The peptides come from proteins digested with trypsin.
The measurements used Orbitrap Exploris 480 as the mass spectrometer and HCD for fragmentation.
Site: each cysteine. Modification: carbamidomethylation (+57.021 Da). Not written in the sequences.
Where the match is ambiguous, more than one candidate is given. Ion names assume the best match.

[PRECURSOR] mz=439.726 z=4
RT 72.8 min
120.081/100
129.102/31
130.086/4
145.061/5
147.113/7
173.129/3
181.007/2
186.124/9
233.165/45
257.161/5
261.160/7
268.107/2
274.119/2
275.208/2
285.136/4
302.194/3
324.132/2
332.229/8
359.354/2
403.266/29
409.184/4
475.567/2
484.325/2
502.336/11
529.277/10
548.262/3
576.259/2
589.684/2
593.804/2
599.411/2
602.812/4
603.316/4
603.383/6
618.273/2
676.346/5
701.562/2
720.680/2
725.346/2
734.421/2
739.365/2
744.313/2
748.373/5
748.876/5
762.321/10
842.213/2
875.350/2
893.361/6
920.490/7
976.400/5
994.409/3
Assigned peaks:
m/z 120.081: imm(F)
m/z 129.102: y1-H2O
m/z 130.086: y1-NH3
m/z 145.061: int(GS)
m/z 147.113: y1
m/z 186.124: int(GK)
m/z 233.165: a2
m/z 257.161: int(AGK)
m/z 261.160: b2
m/z 275.208: y2
m/z 285.136: int(FH)
m/z 302.194: y6²⁺
m/z 324.132: int(HGE)
m/z 332.229: y3
m/z 403.266: y4
m/z 502.336: y5
m/z 529.277: y10²⁺
m/z 593.804: y11-H2O²⁺
m/z 602.812: y11²⁺
m/z 603.316: y11²⁺ 13C
m/z 603.383: y6
m/z 676.346: y12²⁺
m/z 734.421: y7
m/z 739.365: y14-H2O²⁺
m/z 748.373: y14²⁺
m/z 748.876: y14²⁺ 13C
m/z 920.490: y9
ID: FIGSFFHGEMTVAGKK (confidence 0.99)
PTMs: none
Molecular formula: C82H122N20O21S
Matched intensity: 84%
Backbone bonds with an ion: 12 of 15
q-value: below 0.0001
Neutral mass: 1754.875 Da
Order not shown by the fragments: F1-I2, G3-S4, G8-E9